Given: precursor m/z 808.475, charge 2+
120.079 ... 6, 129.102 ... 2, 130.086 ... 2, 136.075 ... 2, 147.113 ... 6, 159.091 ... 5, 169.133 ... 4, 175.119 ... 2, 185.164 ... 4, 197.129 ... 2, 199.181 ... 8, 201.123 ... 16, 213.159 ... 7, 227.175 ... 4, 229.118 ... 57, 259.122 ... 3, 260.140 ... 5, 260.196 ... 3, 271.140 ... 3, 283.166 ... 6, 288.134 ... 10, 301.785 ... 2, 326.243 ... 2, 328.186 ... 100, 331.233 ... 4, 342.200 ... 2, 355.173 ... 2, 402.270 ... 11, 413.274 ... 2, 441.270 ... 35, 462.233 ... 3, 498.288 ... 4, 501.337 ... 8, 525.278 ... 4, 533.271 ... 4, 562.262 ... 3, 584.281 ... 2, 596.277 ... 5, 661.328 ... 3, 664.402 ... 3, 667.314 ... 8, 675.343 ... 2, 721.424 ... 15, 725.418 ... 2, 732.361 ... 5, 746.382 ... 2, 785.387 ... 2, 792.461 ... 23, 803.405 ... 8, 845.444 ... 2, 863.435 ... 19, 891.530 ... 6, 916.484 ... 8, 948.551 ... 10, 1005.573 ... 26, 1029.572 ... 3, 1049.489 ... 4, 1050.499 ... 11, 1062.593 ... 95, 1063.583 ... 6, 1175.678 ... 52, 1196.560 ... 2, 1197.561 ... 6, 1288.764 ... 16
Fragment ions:
  147.113 y1 +K
  260.196 y2 +I
  331.233 y3 +A
  402.270 y4 +A
  501.337 y5 +V
  664.402 y6 +Y
  721.424 y7 +G
  792.461 y8 +A
  891.530 y9 +V
  948.551 y10 +G
  1005.573 y11 +G
  1062.593 y12 +G
  1175.678 y13 +I
  1288.764 y14 +I
  229.118 b2 +DL
  328.186 b3 +V
  441.270 b4 +I
  725.418 b8
  129.102 y1-H2O
  130.086 y1-NH3
  201.123 a2
  413.274 a4
  185.164 internal LV-CO
  199.181 internal II-CO
  213.159 internal LV
  227.175 internal II
  271.140 internal GGGV
  326.243 internal LVI
  136.075 Y immonium
Likeliest peptide: DLVIIGGGVAGYVAAIK
P(correct): 0.99
Chemical formula: C75H126N18O21
Explained intensity: 76%
Cleavages seen: 15 of 16
Residues the ladder does not order: D1-L2

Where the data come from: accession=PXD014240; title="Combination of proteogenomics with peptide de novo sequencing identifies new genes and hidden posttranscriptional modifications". The sample was obtained from Sordaria macrospora. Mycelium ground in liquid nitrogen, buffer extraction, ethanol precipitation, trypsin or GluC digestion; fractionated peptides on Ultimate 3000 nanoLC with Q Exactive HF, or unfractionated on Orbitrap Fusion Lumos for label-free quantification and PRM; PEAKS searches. Experimental condition: strain: R19027 (wild type); genotype: wild type; genome: PRJNA391581; material: mycelium; time: 7 days; medium: BMM liquid medium; method: trypsin digestion, pH 8. Protein digestion was performed with trypsin.